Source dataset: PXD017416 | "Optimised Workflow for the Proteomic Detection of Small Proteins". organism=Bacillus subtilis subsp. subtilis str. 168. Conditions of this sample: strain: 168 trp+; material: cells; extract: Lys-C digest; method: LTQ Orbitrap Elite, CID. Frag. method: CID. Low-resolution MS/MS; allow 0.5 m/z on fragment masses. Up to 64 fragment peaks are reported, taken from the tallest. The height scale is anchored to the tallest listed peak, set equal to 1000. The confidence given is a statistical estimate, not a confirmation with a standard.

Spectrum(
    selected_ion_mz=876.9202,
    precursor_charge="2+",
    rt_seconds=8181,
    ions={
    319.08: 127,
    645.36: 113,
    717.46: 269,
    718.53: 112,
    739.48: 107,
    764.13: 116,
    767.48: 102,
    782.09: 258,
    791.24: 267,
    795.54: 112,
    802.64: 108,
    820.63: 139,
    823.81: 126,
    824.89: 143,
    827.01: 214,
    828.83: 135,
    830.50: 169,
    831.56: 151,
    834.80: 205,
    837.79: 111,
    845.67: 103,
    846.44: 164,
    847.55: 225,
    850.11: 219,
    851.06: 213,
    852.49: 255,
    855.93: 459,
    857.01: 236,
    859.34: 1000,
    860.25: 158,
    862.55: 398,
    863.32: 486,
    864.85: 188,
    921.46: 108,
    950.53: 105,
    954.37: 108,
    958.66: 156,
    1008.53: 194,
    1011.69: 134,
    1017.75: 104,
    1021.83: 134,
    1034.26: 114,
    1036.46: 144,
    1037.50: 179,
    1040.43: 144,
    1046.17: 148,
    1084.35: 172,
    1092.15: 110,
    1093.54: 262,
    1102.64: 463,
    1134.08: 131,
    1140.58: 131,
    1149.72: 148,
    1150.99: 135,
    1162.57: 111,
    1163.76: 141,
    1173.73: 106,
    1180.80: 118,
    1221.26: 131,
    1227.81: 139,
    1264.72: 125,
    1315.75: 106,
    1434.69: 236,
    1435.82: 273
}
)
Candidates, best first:
  [Carbamyl]-EETSTGFQLGDLIGDK [40%]
Explained peaks: [(319.08, "y3"), (717.46, "y7"), (830.50, "y8"), (958.66, "y9"), (1162.57, "y11"), (795.54, "b7"), (1036.46, "b9"), (1093.54, "b10"), (1434.69, "b13"), (767.48, "a7"), (718.53, "y7 M+1")]